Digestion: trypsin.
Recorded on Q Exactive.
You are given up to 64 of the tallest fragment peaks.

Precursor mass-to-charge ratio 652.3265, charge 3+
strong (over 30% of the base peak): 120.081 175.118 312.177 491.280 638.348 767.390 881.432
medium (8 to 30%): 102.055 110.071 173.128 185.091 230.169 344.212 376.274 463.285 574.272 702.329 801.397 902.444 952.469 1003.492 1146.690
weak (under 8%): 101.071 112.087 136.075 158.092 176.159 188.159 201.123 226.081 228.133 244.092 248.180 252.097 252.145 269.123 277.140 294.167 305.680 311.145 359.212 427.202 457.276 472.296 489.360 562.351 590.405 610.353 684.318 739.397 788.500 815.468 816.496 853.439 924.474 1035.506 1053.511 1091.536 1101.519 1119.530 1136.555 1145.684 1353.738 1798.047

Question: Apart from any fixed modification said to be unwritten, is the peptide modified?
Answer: Yes, namely a TMT 6/10/11-plex tag on the N-terminus.

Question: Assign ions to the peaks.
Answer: {"175.118": "y1", "312.177": "y2", "427.202": "y3", "574.272": "y4", "702.329": "y5", "801.397": "y6", "902.444": "y7", "1003.492": "y8", "344.212": "b1", "491.280": "b2", "638.348": "b3", "767.390": "b4", "881.432": "b5", "952.469": "b6", "1053.511": "b7", "158.092": "y1-NH3", "294.167": "y2-H2O", "684.318": "y5-H2O", "1035.506": "b7-H2O", "1136.555": "b8-H2O", "463.285": "a2", "610.353": "a3", "739.397": "a4", "853.439": "a5", "924.474": "a6", "173.128": "internal TV-CO", "201.123": "internal TV", "226.081": "internal EN-H2O", "228.133": "internal VQ", "244.092": "internal EN", "101.071": "immonium Q", "102.055": "immonium E", "110.071": "immonium H", "112.087": "immonium R-NH3", "120.081": "immonium F", "230.169": "cleaved tag"}

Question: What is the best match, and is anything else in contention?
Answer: [+229.1629]-NFFENATTVQFDHR
Confidence: 0.99

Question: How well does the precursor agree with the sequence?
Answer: +2.1 ppm, based on a calculated m/z of 652.3251.

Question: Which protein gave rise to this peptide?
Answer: Cytochrome c oxidase assembly protein COX15 homolog (NEMVEDRAFT_v1g82762, A7RII8), residues 252 to 265.

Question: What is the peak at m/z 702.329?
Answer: m/z 702.329 represents y5, namely the last 5 residues (QFDHR), charge 1+.